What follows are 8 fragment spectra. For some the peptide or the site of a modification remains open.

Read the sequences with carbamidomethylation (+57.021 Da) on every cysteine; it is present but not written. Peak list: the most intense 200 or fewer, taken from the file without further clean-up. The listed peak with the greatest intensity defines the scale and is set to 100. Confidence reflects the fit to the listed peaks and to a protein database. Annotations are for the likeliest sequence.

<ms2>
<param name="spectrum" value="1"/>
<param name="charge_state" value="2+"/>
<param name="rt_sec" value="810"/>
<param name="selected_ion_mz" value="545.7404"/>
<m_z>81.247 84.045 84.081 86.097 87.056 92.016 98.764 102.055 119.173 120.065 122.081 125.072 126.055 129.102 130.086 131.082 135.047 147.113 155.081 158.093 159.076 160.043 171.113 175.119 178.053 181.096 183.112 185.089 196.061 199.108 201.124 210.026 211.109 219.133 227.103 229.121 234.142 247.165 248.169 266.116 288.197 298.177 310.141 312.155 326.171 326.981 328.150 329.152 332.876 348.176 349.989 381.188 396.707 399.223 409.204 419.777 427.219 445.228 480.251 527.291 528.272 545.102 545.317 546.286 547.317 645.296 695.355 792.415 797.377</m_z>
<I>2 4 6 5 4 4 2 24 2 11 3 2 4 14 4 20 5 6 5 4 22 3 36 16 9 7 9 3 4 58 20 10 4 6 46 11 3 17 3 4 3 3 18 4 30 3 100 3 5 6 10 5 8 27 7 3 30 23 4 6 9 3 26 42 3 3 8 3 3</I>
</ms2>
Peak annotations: 147.113 -> y1 +K, 234.142 -> y2 +S, 381.188 -> y3 +M[Oxidation], 645.296 -> y5 +TY, 159.076 -> b2 +SA, 129.102 -> y1-H2O, 130.086 -> y1-NH3, 131.082 -> a2, 84.045 -> Imm-E-H2O, 84.081 -> Imm-K-NH3, 102.055 -> Imm-E
Candidate: SAASETYM[Oxidation]SK [0.90]
Formula: C44H71N11O19S

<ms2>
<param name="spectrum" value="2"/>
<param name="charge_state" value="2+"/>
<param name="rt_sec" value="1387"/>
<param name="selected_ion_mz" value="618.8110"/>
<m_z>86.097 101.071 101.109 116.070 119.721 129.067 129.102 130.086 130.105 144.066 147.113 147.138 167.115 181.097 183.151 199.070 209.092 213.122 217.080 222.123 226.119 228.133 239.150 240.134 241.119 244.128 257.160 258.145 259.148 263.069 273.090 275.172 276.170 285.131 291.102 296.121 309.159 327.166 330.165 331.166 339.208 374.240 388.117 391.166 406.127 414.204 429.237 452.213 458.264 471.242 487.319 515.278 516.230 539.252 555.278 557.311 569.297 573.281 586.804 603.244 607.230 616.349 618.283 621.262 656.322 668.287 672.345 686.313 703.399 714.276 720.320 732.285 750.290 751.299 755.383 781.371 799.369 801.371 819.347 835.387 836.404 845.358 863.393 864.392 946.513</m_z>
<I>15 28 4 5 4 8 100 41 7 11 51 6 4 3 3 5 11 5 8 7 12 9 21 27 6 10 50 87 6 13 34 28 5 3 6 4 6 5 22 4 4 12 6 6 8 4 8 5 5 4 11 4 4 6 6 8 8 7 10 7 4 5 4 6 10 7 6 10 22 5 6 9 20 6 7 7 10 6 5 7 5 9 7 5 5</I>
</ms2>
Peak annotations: 147.113 -> y1 +K, 275.172 -> y2 +Q, 374.240 -> y3 +V, 487.319 -> y4 +L, 703.399 -> y6 +SE, 946.513 -> y8 +DK, 144.066 -> b1 +[Acetyl]-T, 291.102 -> b2 +M[Oxidation], 406.127 -> b3 +D, 621.262 -> b5 +KS, 750.290 -> b6 +E, 863.393 -> b7 +L, 129.102 -> y1-H2O, 130.086 -> y1-NH3, 257.160 -> y2-H2O, 258.145 -> y2-NH3, 273.090 -> b2-H2O, 388.117 -> b3-H2O, 603.244 -> b5-H2O, 732.285 -> b6-H2O, 845.358 -> b7-H2O, 116.070 -> a1, 835.387 -> a7, 199.070 -> int(SE-H2O), 217.080 -> int(SE), 228.133 -> int(VQ), 244.128 -> int(DK), 263.069 -> int(M[Oxidation]D), 330.165 -> int(SEL), 391.166 -> int(M[Oxidation]DK), 429.237 -> int(SELV), 458.264 -> int(KSEL), 86.097 -> Imm-L/I, 101.071 -> Imm-Q, 101.109 -> Imm-K, 130.105 -> y1-H2O iso1, 259.148 -> y2-NH3 iso1, 331.166 -> int(SEL) iso1, 751.299 -> b6 iso1, 864.392 -> b7 iso1
Candidate: [Acetyl]-TM[Oxidation]DKSELVQK [0.99]
Formula: C51H89N13O20S

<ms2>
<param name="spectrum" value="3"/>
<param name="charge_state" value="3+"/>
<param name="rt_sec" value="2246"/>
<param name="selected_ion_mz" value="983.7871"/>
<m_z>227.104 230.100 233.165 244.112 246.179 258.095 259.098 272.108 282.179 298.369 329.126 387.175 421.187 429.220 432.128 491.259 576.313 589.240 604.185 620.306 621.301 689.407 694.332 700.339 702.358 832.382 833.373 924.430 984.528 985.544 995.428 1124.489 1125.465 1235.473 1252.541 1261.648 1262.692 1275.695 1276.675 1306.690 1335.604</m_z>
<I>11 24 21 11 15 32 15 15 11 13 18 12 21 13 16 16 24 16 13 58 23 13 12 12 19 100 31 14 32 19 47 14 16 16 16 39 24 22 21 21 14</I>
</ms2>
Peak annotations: 491.259 -> y4, 620.306 -> y5 +E, 832.382 -> y7 +PD, 995.428 -> y8 +Y, 1124.489 -> y9 +E, 1252.541 -> y10 +Q, 421.187 -> b3 +FLC, 702.358 -> b6 +PAI, 233.165 -> a2, 282.179 -> int(PAI), 329.126 -> int(CPA), 429.220 -> int(PAIM[Oxidation])
Candidate: FLCPAIM[Oxidation]SPSLFGLM[Oxidation]QEYPDEQTSR [0.90]
Formula: C129H197N31O42S3

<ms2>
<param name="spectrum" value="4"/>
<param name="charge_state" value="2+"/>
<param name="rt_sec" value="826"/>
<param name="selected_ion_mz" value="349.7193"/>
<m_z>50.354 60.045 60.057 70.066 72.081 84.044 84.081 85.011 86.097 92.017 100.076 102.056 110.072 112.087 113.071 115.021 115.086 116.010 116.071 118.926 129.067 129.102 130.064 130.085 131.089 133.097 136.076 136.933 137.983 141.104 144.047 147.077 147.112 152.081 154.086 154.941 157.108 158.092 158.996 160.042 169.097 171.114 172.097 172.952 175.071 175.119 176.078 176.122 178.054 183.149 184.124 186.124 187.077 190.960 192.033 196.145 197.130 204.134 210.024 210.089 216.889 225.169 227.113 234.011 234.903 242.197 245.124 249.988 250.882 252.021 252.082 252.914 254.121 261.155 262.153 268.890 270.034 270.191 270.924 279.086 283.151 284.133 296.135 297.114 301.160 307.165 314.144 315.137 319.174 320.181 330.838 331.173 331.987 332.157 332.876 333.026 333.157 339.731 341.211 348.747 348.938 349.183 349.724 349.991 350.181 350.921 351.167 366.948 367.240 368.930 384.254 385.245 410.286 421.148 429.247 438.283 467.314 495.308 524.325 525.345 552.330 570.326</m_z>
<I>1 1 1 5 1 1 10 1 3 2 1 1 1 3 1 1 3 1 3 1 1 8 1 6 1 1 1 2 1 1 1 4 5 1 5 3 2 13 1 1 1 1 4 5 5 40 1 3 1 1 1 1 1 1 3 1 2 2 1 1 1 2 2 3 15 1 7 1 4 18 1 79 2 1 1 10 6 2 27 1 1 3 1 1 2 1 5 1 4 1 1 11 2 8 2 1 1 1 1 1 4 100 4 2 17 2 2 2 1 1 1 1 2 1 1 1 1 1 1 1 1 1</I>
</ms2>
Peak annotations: no assignments
Candidate: unidentified

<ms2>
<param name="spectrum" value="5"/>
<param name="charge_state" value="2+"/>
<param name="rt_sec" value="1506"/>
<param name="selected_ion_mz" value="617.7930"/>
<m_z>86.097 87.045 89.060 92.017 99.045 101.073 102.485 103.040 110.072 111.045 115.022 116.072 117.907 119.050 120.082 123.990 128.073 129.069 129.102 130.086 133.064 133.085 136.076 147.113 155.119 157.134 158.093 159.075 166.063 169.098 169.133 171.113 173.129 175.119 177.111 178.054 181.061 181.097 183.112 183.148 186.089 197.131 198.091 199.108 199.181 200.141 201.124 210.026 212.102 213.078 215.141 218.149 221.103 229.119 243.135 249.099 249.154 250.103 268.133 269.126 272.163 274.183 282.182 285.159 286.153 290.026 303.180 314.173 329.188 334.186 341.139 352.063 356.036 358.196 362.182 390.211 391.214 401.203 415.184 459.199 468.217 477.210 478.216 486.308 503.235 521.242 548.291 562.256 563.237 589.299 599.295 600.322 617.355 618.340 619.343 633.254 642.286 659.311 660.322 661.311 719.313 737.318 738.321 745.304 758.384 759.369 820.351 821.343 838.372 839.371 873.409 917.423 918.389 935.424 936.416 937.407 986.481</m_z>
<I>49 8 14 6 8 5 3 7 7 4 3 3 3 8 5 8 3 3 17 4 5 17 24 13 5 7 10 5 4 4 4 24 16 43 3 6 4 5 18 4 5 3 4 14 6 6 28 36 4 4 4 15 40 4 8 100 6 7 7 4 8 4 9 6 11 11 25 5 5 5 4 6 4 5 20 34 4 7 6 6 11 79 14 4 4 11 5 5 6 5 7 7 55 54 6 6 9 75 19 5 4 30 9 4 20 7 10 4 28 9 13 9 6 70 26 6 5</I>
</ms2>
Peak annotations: 175.119 -> y1 +R, 303.180 -> y2 +Q, 390.211 -> y3 +S, 562.256 -> y5 +GD, 659.311 -> y6 +P, 758.384 -> y7 +V, 873.409 -> y8 +D, 249.099 -> b2 +[Gln->pyro-Glu]-QH, 362.182 -> b3 +L, 477.210 -> b4 +D, 158.093 -> y1-NH3, 286.153 -> y2-NH3, 642.286 -> y6-NH3, 459.199 -> b4-H2O, 221.103 -> a2, 334.186 -> a3, 169.133 -> int(VP-CO), 197.131 -> int(VP), 201.124 -> int(LD-CO), 229.119 -> int(LD), 86.097 -> Imm-L/I, 110.072 -> Imm-H, 250.103 -> b2 iso1, 391.214 -> y3 iso1, 478.216 -> b4 iso1
Candidate: [Gln->pyro-Glu]-QHLDVPGDSQR [0.99]
Formula: C51H79N17O19

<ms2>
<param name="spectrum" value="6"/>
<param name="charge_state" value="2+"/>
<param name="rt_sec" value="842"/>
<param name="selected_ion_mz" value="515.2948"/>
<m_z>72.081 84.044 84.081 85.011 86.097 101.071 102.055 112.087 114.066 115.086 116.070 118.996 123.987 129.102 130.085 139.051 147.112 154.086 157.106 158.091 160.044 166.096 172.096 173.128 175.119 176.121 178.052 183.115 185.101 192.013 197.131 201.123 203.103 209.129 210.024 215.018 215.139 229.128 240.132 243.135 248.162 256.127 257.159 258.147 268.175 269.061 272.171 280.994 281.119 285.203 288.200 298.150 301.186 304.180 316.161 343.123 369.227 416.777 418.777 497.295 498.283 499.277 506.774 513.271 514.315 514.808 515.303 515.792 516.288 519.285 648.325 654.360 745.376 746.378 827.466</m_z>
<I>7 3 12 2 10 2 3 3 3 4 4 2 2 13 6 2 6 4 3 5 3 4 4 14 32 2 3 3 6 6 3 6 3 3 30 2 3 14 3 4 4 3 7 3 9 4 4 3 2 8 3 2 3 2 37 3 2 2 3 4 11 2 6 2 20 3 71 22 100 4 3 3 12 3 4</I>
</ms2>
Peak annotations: 175.119 -> y1 +R, 288.200 -> y2 +I, 519.285 -> y5 +SGS, 648.325 -> y6 +E, 745.376 -> y7 +P, 285.203 -> b2 +KR, 157.106 -> y1-H2O, 158.091 -> y1-NH3, 268.175 -> b2-NH3, 506.774 -> parent-NH3++, 84.044 -> Imm-E-H2O, 84.081 -> Imm-K-NH3, 86.097 -> Imm-L/I, 102.055 -> Imm-E, 112.087 -> Imm-R-NH3, 176.121 -> y1 iso1, 746.378 -> y7 iso1
Candidate: KRPESGSIR [0.98]
Formula: C42H76N16O14

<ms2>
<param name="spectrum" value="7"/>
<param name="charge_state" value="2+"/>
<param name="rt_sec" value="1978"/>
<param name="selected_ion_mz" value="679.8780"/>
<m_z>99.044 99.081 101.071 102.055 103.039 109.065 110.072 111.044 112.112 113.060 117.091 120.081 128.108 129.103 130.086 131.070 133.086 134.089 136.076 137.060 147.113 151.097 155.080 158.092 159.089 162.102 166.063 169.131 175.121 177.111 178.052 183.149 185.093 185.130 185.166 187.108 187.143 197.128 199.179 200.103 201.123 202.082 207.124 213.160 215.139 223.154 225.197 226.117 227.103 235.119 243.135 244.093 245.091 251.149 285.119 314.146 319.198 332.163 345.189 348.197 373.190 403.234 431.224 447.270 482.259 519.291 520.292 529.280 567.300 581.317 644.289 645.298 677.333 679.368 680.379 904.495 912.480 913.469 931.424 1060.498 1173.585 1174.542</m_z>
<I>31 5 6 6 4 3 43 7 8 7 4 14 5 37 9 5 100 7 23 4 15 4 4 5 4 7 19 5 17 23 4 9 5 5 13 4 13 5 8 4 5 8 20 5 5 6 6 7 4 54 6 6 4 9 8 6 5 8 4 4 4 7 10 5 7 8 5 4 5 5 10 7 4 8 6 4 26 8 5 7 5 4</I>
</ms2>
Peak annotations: 147.113 -> y1 +K, 319.198 -> y3 +TA, 482.259 -> y4 +Y, 912.480 -> y8, 213.160 -> b2 +VL, 447.270 -> b4 +PH, 129.103 -> y1-H2O, 130.086 -> y1-NH3, 201.123 -> y2-NH3, 185.166 -> a2, 110.072 -> Imm-H, 120.081 -> Imm-F, 136.076 -> Imm-Y
Candidate: VLPHPSFVYTAK [0.90]
Formula: C66H99N15O16

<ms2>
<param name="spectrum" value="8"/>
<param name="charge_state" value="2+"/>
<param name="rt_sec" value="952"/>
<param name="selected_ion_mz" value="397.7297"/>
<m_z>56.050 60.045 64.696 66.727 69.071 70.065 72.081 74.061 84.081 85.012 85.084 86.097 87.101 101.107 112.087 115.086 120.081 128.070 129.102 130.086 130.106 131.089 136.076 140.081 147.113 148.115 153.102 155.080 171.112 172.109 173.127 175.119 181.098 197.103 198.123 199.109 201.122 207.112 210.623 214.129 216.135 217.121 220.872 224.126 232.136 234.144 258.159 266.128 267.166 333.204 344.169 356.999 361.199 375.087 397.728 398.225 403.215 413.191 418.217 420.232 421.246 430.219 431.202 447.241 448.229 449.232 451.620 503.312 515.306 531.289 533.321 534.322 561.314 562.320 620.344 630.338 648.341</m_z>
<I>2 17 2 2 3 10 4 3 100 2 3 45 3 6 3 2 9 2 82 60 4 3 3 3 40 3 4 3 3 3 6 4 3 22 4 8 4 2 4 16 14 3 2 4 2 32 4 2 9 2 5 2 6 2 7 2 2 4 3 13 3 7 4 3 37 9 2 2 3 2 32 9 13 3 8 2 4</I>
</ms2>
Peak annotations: 147.113 -> y1 +K, 234.144 -> y2 +S, 361.199 -> b3 +GFR, 448.229 -> b4 +S, 561.314 -> b5 +L, 648.341 -> b6 +S, 129.102 -> y1-H2O, 130.086 -> y1-NH3, 216.135 -> y2-H2O, 217.121 -> y2-NH3, 344.169 -> b3-NH3, 430.219 -> b4-H2O, 431.202 -> b4-NH3, 630.338 -> b6-H2O, 333.204 -> a3, 420.232 -> a4, 533.321 -> a5, 397.728 -> parent++, 60.045 -> Imm-S, 84.081 -> Imm-K-NH3, 86.097 -> Imm-L/I, 101.107 -> Imm-K, 112.087 -> Imm-R-NH3, 120.081 -> Imm-F, 85.084 -> Imm-K-NH3 iso1, 87.101 -> Imm-L/I iso1, 130.106 -> y1-H2O iso1, 131.089 -> y1-NH3 iso1, 148.115 -> y1 iso1, 449.232 -> b4 iso1, 534.322 -> a5 iso1, 562.320 -> b5 iso1
Candidate: GFRSLSK [0.30] or anything else [0.70]

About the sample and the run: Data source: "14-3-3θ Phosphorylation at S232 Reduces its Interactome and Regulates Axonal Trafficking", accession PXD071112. The analysed material came from Mus musculus. Enzyme: trypsin. Fragment spectra were generated by HCD and measured on LTQ Orbitrap Velos.